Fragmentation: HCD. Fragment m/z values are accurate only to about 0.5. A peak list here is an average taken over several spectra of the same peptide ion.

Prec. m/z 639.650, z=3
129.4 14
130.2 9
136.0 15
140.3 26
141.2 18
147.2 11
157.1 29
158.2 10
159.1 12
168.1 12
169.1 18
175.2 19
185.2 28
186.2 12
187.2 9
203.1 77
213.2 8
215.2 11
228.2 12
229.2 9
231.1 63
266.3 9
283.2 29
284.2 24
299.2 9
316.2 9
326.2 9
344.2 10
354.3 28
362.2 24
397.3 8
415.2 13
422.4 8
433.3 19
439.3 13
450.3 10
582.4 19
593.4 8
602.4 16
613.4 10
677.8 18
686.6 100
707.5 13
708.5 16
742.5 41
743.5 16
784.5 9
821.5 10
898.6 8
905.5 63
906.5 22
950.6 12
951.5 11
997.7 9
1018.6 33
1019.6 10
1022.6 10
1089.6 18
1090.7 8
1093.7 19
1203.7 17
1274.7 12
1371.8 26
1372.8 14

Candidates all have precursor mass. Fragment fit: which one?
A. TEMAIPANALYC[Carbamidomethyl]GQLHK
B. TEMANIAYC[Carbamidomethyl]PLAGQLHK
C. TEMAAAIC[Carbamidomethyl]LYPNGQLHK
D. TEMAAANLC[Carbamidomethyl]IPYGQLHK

Chosen: A (TEMAIPANALYC[Carbamidomethyl]GQLHK).

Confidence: 0.99
Explained peaks: 136.0 -> Imm-Y | 147.2 -> y1 | 203.1 -> a2 | 213.2 -> b2-H2O | 231.1 -> b2 | 266.3 -> y2-H2O | 284.2 -> y2 | 344.2 -> b3-H2O | 362.2 -> b3 | 397.3 -> y3 | 415.2 -> b4-H2O or b8++ | 433.3 -> b4 | 450.3 -> b9++ | 582.4 -> y5 | 602.4 -> y10++ | 686.6 -> y12++ | 742.5 -> y6 | 743.5 -> y6 isotope | 905.5 -> y7 | 906.5 -> y7 isotope | 1018.6 -> y8 | 1019.6 -> y8 isotope | 1089.6 -> y9 | 1090.7 -> y9 isotope | 1203.7 -> y10 | 1274.7 -> y11 | 1371.8 -> y12 | 1372.8 -> y12 isotope